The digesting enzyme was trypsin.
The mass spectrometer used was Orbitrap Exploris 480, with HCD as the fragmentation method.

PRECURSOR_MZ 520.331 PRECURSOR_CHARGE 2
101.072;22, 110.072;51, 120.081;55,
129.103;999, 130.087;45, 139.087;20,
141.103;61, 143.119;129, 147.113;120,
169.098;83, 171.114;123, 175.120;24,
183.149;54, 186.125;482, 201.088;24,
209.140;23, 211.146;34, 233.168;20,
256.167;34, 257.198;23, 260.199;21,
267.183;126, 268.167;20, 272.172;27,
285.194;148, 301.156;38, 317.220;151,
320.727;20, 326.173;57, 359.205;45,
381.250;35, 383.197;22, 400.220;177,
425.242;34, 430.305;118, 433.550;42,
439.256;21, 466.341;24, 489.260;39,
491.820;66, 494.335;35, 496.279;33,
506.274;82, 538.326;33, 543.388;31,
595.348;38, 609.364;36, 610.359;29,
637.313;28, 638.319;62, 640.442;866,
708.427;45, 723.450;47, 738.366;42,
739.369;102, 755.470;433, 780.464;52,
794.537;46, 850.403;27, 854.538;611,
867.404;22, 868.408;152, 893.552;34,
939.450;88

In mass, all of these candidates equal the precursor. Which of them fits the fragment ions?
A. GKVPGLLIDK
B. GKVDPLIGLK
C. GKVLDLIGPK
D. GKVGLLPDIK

Candidate B: GKVDPLIGLK. Matches (b and y ions) = 7 for A, 17 for B, 7 for C and 9 for D.

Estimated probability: 99%
Fragment annotation: 129.103 y1-H2O, 130.087 y1-NH3, 143.119 internal-IG-CO, 147.113 y1, 169.098 b2-NH3, 171.114 internal-IG, 183.149 internal-PL-CO, 186.125 b2, 211.146 internal-PL, 257.198 a3, 260.199 y2, 267.183 b3-H2O, 268.167 b3-NH3, 285.194 b3, 317.220 y3, 320.727 y6++, 326.173 internal-DPL, 381.250 internal-PLIG, 383.197 b4-NH3, 400.220 b4, 425.242 internal-VDPL, 430.305 y4, 439.256 internal-DPLI, 491.820 y9++, 494.335 internal-PLIGL, 543.388 y5, 610.359 b6, 640.442 y6, 723.450 b7, 755.470 y7, 780.464 b8, 854.538 y8, 893.552 b9